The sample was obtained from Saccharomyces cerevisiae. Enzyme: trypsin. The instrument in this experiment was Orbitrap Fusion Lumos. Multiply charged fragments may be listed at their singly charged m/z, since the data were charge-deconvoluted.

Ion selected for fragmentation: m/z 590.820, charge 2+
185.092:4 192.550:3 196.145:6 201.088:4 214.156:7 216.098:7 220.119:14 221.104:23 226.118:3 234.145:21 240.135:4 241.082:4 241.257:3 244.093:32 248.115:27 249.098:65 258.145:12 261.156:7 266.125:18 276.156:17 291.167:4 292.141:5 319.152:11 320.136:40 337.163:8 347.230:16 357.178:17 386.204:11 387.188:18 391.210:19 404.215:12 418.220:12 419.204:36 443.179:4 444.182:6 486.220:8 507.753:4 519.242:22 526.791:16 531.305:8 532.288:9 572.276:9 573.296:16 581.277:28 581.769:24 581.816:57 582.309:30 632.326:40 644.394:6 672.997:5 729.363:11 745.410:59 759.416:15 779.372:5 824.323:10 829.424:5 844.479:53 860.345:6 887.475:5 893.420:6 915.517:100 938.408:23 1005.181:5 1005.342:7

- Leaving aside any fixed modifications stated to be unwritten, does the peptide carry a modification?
  Negative.

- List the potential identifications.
  QHAVILDQEK
Estimated confidence: 0.99

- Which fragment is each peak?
  276.156: y2 | 404.215: y3 | 519.242: y4 | 632.326: y5 | 745.410: y6 | 844.479: y7 | 915.517: y8 | 526.791: y9(2+) | 266.125: b2 | 337.163: b3 | 258.145: y2-H2O | 386.204: y3-H2O | 387.188: y3-NH3 | 248.115: b2-H2O | 249.098: b2-NH3 | 319.152: b3-H2O | 320.136: b3-NH3 | 418.220: b4-H2O | 419.204: b4-NH3 | 531.305: b5-H2O | 532.288: b5-NH3 | 644.394: b6-H2O | 759.416: b7-H2O | 887.475: b8-H2O | 581.816: precursor-H2O(2+) | 582.309: precursor-NH3(2+) | 216.098: DQ-CO internal | 244.093: DQ internal | 357.178: LDQ internal | 486.220: LDQE internal

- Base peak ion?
  The peak at m/z 915.517 is assigned to y8, which represents the last 8 residues (AVILDQEK), charge 1+.

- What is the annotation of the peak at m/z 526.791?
  The annotation at m/z 526.791 is y9(2+), which stands for the last 9 residues (HAVILDQEK), charge 2+.